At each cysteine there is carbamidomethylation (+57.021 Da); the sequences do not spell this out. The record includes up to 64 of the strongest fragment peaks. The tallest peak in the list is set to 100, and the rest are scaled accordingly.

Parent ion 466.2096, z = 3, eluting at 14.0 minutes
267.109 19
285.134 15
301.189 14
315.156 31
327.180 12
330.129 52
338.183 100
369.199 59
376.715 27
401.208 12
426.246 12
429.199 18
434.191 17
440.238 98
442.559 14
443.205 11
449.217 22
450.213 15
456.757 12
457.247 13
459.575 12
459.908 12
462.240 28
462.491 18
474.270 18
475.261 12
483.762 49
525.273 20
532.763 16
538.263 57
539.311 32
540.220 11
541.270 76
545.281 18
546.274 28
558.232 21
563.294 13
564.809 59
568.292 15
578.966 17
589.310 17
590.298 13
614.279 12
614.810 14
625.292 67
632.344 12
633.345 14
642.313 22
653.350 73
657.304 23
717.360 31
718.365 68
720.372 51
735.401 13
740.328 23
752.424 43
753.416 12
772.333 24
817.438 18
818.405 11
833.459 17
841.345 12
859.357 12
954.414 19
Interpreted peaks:
| m/z | ion |
|---|---|
| 330.129 | int. DVD |
| 338.183 | y2 |
| 443.205 | b4 |
| 449.217 | y3-H2O |
| 538.263 | y4 |
| 540.220 | b5-H2O |
| 558.232 | b5 |
| 625.292 | y5 |
| 657.304 | b6 |
| 740.328 | y6 |
| 772.333 | b7 |
| 841.345 | b8-H2O |
| 859.357 | b8 |
| 954.414 | y8 |
Possible peptides:
1. GTFHDVDSAEYR	0.99
Molecular formula: C60H85N17O22 | Precursor error: +1.0 ppm | Intensity explained: 26% | Bonds covered: 6 of 11 | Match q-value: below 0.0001 | Source protein: LnmK N-terminal domain-containing protein (MXAN_3947, Q1D5E6) | Observed mass: 1395.607 Da

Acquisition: The sample derives from Myxococcus xanthus DK 1622. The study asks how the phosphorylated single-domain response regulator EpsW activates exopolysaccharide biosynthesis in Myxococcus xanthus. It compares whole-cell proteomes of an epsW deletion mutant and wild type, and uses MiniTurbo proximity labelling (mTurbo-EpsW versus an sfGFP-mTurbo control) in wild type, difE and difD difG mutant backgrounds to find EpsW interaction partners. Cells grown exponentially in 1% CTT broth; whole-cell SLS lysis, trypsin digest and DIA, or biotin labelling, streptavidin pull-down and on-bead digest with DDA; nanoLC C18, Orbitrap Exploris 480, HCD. Experimental condition: strain: DK1622 background; material: cells. Proteolytic enzyme: trypsin. Tandem mass spectra were obtained on Orbitrap Exploris 480 by means of HCD fragmentation.